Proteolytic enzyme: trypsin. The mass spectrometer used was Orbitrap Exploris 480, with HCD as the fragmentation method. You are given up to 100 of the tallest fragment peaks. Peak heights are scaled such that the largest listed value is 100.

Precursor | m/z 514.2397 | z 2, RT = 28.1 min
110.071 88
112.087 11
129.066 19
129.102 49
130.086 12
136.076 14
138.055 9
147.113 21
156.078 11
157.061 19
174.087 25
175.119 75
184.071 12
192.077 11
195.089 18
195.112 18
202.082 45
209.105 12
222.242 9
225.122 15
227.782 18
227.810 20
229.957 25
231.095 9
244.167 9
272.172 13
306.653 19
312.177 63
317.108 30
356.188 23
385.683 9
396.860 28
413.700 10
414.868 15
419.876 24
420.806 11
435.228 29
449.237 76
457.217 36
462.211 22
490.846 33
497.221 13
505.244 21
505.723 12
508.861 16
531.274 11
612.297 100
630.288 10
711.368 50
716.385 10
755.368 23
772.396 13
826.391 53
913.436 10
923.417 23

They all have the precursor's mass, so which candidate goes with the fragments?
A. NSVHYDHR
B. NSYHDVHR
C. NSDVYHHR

Choice C, NSDVYHHR. The matched b and y ions number 7 for A, 7 for B and 12 for C.

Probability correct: 0.99
Fragment annotation:
175.119,y1
312.177,y2
449.237,y3
612.297,y4
306.653,y4^2+
711.368,y5
356.188,y5^2+
826.391,y6
413.700,y6^2+
457.217,y7^2+
202.082,b2
317.108,b3
184.071,b2-H2O
174.087,a2
505.723,p-NH3^2+
110.071,Imm-H
112.087,Imm-R-NH3
136.076,Imm-Y